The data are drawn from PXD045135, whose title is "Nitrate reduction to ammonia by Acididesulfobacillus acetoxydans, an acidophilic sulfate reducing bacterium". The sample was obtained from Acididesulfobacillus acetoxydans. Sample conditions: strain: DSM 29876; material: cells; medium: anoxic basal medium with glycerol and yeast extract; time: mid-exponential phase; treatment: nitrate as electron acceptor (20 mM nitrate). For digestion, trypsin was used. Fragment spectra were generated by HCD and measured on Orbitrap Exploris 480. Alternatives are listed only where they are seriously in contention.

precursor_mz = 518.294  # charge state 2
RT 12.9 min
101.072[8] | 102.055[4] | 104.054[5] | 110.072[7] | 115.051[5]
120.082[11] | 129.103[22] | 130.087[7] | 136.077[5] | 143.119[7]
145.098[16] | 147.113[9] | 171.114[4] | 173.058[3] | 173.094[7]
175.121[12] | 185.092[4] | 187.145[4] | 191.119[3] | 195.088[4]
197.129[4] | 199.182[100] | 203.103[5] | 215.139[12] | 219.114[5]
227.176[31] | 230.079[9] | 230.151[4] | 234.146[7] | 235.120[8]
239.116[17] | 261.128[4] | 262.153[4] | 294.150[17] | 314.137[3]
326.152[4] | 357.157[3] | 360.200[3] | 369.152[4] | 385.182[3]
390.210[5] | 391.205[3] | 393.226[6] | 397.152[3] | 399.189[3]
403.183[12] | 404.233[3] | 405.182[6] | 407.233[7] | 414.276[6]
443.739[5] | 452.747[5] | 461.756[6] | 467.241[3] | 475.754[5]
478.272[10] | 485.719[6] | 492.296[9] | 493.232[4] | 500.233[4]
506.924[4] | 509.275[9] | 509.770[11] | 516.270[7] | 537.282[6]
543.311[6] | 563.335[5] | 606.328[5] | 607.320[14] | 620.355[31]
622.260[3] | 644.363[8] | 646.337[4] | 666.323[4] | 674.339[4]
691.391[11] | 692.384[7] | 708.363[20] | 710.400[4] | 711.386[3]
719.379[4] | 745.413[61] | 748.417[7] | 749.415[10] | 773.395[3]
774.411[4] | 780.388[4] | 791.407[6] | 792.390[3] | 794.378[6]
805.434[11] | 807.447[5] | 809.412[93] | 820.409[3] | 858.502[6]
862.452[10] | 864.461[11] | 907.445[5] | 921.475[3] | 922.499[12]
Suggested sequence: IITTEAIM(ox)K
Estimated confidence: 99%
Mods: oxidation on M8 | Monoisotopic mass: 1034.5682 Da | Cleavages seen: 8 of 8 | Neutral mass: 1034.573 Da | Residues whose order the peaks leave open: none
Peak labels: 199.18 is a2+ | 809.41 is y7+ | 745.41 is y7-CH4SO+ | 227.18 is b2+ | 129.10 is y1-H2O+ | 708.36 is y6+ | 294.15 is y2+ | 607.32 is y5+ | 922.50 is y8+ | 403.18 is int(TTEA) | 478.27 is y4+ | 147.11 is y1+ | 644.36 is y6-CH4SO+ | 130.09 is y1-NH3+ | 407.23 is y3+ | 461.76 is y8++ | 791.41 is y7-H2O+ | 414.28 is y4-CH4SO+ | 858.50 is y8-CH4SO+ | 452.75 is y8-H2O++ | 104.05 is imm M | 390.21 is y3-NH3+ | 230.15 is y2-CH4SO+ | 102.06 is imm E | 792.39 is y7-NH3+
Another precursor seems to contribute: GGDGGAGAVAFR (2+), giving 115.05 is b2+ | 175.12 is y1+ | 230.08 is b3+ | 393.23 is y3+ | 492.30 is y4+ | 563.34 is y5+ | 620.36 is y6+ | 691.39 is y7+ | 748.42 is y8+ | 805.43 is y9+